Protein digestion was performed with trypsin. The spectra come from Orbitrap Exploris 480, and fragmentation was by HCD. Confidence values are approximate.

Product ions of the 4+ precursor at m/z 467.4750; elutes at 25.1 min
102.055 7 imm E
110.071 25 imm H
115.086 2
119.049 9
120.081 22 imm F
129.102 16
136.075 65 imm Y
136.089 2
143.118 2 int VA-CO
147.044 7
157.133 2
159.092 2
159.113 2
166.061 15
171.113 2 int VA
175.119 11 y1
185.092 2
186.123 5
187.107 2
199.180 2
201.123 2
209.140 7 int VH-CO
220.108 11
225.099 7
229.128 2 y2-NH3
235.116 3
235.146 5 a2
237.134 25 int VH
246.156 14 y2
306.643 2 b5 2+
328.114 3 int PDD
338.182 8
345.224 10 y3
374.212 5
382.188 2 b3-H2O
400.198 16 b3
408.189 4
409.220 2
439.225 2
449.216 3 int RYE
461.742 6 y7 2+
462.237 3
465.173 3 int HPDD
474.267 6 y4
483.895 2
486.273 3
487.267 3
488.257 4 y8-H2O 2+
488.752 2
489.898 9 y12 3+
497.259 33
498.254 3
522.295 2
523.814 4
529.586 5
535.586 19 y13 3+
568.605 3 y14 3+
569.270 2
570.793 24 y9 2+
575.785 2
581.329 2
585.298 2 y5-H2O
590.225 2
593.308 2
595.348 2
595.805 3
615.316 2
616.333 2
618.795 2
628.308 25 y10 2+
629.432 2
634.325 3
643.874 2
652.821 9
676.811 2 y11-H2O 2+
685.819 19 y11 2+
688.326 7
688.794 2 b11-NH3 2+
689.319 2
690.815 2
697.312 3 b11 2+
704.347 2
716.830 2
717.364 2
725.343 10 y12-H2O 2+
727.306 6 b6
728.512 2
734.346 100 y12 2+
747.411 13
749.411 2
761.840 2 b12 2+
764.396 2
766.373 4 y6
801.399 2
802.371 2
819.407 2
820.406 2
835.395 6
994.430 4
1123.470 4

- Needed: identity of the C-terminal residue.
  That is arginine (R).

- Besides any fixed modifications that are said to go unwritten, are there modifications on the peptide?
  None to report.

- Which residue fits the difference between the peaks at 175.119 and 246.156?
  With a residue mass of 71.037, alanine (A) matches the gap of 71.037.

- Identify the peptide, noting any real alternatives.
  YVHPDDFARYEEVAR 0.99